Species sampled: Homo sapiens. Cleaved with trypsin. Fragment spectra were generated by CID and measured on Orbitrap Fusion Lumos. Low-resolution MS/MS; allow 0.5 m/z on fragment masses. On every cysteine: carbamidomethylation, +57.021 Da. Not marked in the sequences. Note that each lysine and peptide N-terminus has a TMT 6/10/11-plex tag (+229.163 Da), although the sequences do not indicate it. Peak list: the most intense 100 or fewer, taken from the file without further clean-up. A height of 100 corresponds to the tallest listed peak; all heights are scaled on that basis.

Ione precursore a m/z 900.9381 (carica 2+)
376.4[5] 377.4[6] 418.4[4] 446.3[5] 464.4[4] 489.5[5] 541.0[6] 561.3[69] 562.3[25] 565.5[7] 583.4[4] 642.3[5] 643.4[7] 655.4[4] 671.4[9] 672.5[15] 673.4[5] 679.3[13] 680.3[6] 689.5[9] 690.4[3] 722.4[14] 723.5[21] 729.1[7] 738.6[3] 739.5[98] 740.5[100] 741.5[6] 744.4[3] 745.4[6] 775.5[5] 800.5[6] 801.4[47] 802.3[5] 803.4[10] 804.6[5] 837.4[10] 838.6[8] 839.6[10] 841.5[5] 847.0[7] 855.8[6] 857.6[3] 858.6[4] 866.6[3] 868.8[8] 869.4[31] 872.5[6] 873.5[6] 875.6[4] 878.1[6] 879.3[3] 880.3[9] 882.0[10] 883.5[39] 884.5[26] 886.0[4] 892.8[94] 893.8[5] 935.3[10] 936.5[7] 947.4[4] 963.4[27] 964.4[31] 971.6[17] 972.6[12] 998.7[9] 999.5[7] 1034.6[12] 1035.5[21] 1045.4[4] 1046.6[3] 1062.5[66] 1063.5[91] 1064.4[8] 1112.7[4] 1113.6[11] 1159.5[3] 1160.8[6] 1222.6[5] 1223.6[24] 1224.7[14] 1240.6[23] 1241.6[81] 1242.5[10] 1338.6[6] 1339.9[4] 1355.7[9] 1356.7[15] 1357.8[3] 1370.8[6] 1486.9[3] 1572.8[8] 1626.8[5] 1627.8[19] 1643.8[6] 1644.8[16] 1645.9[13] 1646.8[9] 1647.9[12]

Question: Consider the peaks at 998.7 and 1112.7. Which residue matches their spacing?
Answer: The step is 114.0; asparagine (N) has residue mass 114.0 and matches it.

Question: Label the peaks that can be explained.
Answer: 642.3 [y5] | 739.5 [y6 +P] | 998.7 [y8 +CV] | 1112.7 [y9 +N] | 1240.6 [y10 +Q] | 1355.7 [y11 +D] | 446.3 [b2 +SE] | 561.3 [b3 +D] | 689.5 [b4 +Q] | 803.4 [b5 +N] | 963.4 [b6 +C] | 1062.5 [b7 +V] | 1159.5 [b8 +P] | 1626.8 [b12] | 722.4 [y6-NH3] | 1222.6 [y10-H2O] | 1223.6 [y10-NH3] | 1338.6 [y11-NH3] | 671.4 [b4-H2O] | 1045.4 [b7-NH3] | 418.4 [a2] | 892.8 [p-NH3²⁺] | 562.3 [b3+i] | 690.4 [b4+i] | 1046.6 [b7-NH3+i] | 1224.7 [y10-NH3+i]

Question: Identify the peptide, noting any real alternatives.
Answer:
#1 SEDQNCVPPLQER, 99%

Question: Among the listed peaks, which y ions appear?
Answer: y5, y6, y8, y9, y10 and y11.

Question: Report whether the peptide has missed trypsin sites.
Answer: There are none.